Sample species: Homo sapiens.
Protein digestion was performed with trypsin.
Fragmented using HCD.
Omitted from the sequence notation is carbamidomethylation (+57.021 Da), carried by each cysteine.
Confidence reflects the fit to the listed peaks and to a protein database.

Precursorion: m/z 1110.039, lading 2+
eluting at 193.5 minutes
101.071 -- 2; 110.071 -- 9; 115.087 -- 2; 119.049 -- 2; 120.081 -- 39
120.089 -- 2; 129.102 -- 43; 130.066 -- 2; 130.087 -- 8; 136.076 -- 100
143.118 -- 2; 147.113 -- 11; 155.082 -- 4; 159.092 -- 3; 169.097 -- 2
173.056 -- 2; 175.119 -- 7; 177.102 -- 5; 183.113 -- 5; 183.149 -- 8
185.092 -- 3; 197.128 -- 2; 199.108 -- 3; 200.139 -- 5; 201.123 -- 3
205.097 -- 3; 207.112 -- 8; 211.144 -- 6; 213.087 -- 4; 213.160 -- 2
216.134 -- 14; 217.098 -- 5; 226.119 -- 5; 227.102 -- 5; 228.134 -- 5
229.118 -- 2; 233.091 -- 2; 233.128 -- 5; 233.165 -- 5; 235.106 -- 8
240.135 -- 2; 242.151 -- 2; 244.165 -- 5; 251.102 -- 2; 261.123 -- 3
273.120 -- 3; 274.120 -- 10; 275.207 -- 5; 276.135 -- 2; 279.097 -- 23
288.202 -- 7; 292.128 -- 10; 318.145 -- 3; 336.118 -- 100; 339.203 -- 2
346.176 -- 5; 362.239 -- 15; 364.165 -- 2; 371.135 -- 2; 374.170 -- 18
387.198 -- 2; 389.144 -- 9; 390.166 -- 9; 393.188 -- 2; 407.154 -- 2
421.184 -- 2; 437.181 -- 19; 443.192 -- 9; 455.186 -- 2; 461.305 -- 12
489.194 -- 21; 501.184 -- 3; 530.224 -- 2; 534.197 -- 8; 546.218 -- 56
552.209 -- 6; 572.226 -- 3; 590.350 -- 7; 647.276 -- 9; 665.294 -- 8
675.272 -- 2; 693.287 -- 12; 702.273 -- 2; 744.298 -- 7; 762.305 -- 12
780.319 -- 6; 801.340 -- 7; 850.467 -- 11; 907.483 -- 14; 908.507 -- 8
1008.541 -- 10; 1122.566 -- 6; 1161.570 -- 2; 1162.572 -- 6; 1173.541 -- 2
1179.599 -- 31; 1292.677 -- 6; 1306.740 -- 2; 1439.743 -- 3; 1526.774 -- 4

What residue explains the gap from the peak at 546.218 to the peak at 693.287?
The two peaks differ by 147.069; this matches phenylalanine (F), residue mass 147.068.

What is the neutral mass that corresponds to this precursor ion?
Computed: 2218.063 Da. Method: (m/z − 1.00728) × 2.

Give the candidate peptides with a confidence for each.
(pyro)-QVYDGFSFIGNTGPYEVSKK, 99%

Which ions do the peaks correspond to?
136.076: imm Y; 336.118: internal-YDG; 546.218: b5; 129.102: y1-18; 120.081: imm F; 1179.599: y11; 279.097: internal-YD; 489.194: b4; 374.170: b3; 362.239: y3; 907.483: y8; 216.134: internal-SK; 762.305: b7-18; 461.305: y4; 693.287: b6; 147.113: y1; 850.467: y7; 292.128: internal-GFS; 1008.541: y9; 274.120: internal-GFS-18; 390.166: internal-PYE; 130.087: y1-17; 207.112: internal-FS-28; 235.106: internal-FS; 665.294: a6; 590.350: y5; 1292.677: y12; 1122.566: y10; 780.319: b7; 1162.572: y11-17; 346.176: a3; 217.098: internal-FS-18; 275.207: y2; 233.128: internal-PY-28; 183.113: a2; 177.102: internal-GF-28; 155.082: internal-GP; 1526.774: y14; 273.120: internal-GNT; 1439.743: y13; 201.123: internal-EV-28; 261.123: internal-PY; 205.097: internal-GF; 318.145: internal-GPY; 407.154: internal-DGFS; 675.272: b6-18; 101.071: imm Q; 251.102: internal-YD-28; 229.118: internal-EV; 173.056: internal-DG

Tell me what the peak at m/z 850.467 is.
Assignment for m/z 850.467: y7, i.e. the last 7 residues (PYEVSKK), charge 1+.

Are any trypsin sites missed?
Missed cleavages: 1; C-terminal to K19.

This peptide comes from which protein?
Translin-associated protein X (TSNAX, Q99598), residues 223 to 242.